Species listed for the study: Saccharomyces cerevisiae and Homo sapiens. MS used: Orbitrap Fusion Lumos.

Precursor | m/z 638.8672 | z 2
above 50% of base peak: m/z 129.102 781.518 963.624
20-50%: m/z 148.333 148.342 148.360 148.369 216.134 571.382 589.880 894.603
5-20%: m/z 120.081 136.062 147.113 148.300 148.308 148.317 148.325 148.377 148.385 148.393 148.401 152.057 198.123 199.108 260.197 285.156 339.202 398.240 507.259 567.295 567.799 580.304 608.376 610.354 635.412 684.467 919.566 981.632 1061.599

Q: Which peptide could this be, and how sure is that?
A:
  SKS(ph)LPLPTLLK, probability 0.98

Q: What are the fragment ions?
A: y1 = 147.113, y2 = 260.197, y5 = 571.382, y6 = 684.467, y7 = 781.518, y8 = 894.603, y9 = 1061.599, b2 = 216.134, y1-H2O = 129.102, y9-H3PO4 = 963.624, b2-H2O = 198.123, b2-NH3 = 199.108, b3-H3PO4 = 285.156, b4-H3PO4 = 398.240, b6-H3PO4 = 608.376, b9-H3PO4 = 919.566, precursor-H3PO4(2+) = 589.880, internal-PLPTLL = 635.412

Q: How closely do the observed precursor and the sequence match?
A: The m/z calculates to 638.8674, so the error is -0.4 ppm.

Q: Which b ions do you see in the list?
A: b2.